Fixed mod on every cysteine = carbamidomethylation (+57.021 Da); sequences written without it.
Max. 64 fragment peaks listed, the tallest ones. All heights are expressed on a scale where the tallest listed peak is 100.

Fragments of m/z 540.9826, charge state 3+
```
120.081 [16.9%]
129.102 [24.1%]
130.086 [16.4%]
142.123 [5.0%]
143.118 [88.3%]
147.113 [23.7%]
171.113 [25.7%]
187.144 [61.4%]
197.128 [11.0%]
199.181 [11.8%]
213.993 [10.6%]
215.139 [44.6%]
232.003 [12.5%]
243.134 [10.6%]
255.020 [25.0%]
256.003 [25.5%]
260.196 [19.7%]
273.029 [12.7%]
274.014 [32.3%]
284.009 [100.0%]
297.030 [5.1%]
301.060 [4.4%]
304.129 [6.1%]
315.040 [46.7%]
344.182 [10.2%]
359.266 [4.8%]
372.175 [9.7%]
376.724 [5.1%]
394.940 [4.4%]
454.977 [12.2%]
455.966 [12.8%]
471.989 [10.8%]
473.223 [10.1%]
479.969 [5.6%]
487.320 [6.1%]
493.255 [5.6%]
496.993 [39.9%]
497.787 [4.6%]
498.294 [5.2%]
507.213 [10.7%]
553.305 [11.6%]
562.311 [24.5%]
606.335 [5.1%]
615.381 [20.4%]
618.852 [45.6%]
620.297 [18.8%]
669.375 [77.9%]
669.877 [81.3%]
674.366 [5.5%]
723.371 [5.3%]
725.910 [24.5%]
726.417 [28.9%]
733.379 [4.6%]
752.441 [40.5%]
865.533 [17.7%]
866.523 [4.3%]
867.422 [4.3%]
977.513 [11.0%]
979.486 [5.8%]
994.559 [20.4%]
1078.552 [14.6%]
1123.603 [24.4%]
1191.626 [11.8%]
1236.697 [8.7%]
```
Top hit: GLITLEELHQQVLK (prob. 99%)
Mods: none
Chemical formula: C73H125N19O22
Monoisotopic mass: 1619.9247 Da
Mass error: +0.8 ppm
Species: Homo sapiens
Measured neutral mass: 1619.926 Da
Stretches of unproven order: G1-L2
Explained peaks: 129.102 y1-H2O | 130.086 y1-NH3 | 143.118 a2 | 147.113 y1 | 171.113 b2 | 260.196 y2 | 344.182 int TLE | 359.266 y3 | 372.175 int LEE | 376.724 y6(2+) | 473.223 int TLEE | 487.320 y4 | 493.255 int HQQV | 497.787 y8(2+) | 553.305 y9-H2O(2+) | 562.311 y9(2+) | 615.381 y5 | 618.852 y10(2+) | 669.375 y11(2+) | 669.877 y11(2+) M+1 | 725.910 y12(2+) | 726.417 y12(2+) M+1 | 752.441 y6 | 865.533 y7 | 994.559 y8 | 1123.603 y9 | 1236.697 y10

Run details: Sample: Homo sapiens. Fragmentation by HCD.